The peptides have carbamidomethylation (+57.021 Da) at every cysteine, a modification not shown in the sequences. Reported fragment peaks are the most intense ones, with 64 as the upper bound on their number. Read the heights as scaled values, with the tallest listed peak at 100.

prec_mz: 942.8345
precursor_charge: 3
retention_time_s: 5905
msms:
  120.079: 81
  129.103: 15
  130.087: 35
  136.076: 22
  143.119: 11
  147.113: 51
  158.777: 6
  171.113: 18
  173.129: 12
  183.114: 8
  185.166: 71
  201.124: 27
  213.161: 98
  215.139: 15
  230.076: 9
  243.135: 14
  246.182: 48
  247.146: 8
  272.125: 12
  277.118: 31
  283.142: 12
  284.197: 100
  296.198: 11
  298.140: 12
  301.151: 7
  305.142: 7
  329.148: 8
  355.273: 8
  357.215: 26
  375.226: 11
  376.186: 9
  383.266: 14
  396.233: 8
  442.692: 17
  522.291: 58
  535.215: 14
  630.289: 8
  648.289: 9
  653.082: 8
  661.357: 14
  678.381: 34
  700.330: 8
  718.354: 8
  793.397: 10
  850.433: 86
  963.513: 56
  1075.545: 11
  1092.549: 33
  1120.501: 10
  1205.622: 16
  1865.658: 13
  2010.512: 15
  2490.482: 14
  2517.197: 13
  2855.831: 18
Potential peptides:
1. VIAVYDLGGGTFDISILELGDGVFEVK	secure
Modifications: none; From protein: Chaperone protein DnaK (dnaK, A0AA87TFF2); Residues: 186-212; Observed mass: 2825.482 Da; Stretches of unproven order: V1-I2, Y5-D6, L7-I16, G22-V23
Annotated peaks: 120.08 [immonium F]; 129.10 [y1-H2O]; 130.09 [y1-NH3]; 136.08 [immonium Y]; 143.12 [AV-CO internal]; 147.11 [y1]; 171.11 [AV internal]; 173.13 [IS-CO internal]; 183.11 [IS-H2O internal]; 185.17 [a2]; 201.12 [IS internal]; 213.16 [b2]; 215.14 [LE-CO internal]; 230.08 [GDG internal]; 243.14 [LE internal]; 246.18 [y2]; 247.15 [VF internal]; 272.13 [DGV internal]; 277.12 [FE internal]; 284.20 [b3]; 329.15 [GDGV internal]; 355.27 [a4]; 357.22 [y3-H2O]; 375.23 [y3]; 376.19 [FDI internal]; 383.27 [b4]; 522.29 [y4]; 661.36 [b6]; 678.38 [y6]; 793.40 [y7]; 850.43 [y8]; 963.51 [y9]; 1075.55 [y10-NH3]; 1092.55 [y10]; 1205.62 [y11]

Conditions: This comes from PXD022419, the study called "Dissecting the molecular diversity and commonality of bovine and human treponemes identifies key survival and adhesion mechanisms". Experimental condition: organism: Treponema sp. T19; material: cell pellet. Enzyme: trypsin. Instrument for these spectra: Q Exactive.